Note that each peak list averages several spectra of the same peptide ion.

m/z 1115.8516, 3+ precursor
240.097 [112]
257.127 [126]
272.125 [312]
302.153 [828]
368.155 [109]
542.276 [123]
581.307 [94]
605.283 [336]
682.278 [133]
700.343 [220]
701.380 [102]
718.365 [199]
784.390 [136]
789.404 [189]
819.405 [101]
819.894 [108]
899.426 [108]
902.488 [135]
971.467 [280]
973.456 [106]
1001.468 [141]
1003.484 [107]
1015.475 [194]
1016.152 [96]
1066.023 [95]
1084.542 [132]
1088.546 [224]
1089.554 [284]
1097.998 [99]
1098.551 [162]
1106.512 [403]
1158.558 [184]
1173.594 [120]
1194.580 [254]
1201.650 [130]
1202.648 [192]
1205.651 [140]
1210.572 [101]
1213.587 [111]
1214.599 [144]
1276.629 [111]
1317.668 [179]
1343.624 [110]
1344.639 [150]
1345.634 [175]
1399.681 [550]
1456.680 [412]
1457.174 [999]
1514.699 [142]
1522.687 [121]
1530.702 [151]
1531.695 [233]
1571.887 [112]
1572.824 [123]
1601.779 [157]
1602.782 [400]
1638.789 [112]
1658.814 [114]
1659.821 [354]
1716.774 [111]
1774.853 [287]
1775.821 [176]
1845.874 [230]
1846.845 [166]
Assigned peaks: {"1638.789": "y15", "819.894": "y15++", "1001.468": "y18++", "1158.558": "y20++", "1457.174": "y25++", "1522.687": "y26++", "1015.475": "y26+++", "302.153": "b3", "1344.639": "b11", "973.456": "b16++", "1399.681": "y24-H2O++", "1106.512": "b19-NH3++", "1345.634": "b11 isotope"}
Likeliest peptide: MAVMPEEELWKTFDTHPEGLN[Deamidated]QAEVESAR
P(correct): 0.60

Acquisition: organism=Escherichia coli. MS/MS fragmentation: HCD.